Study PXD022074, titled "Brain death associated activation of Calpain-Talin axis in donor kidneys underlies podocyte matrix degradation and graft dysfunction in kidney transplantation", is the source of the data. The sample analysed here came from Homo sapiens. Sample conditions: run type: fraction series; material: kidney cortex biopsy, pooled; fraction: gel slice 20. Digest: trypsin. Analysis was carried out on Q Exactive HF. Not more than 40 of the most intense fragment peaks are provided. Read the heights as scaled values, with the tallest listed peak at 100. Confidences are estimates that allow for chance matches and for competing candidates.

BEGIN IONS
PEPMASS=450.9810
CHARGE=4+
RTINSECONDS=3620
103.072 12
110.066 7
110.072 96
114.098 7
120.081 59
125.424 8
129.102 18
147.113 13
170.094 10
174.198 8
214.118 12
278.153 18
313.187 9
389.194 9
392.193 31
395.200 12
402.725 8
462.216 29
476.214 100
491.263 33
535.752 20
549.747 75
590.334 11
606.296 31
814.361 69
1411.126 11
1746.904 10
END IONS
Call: [Acetyl]-YREWHHFLVVNMK
Probability: 0.85
Close rivals: another sequence or form (prob. 0.15)
Mods: acetylation on the N-terminus
Chemical formula: C85H121N23O19S
Explained intensity: 79%
Bond coverage: 8 of 12
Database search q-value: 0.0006
Measured neutral mass: 1799.895 Da
Peaks accounted for: 110.072 H immonium, 120.081 F immonium, 129.102 y1-H2O, 147.113 y1, 214.118 internal VN, 278.153 y2, 313.187 internal VVN, 392.193 y3, 476.214 b6(2+), 491.263 y4, 549.747 b7(2+), 590.334 y5, 606.296 b8(2+), 814.361 b5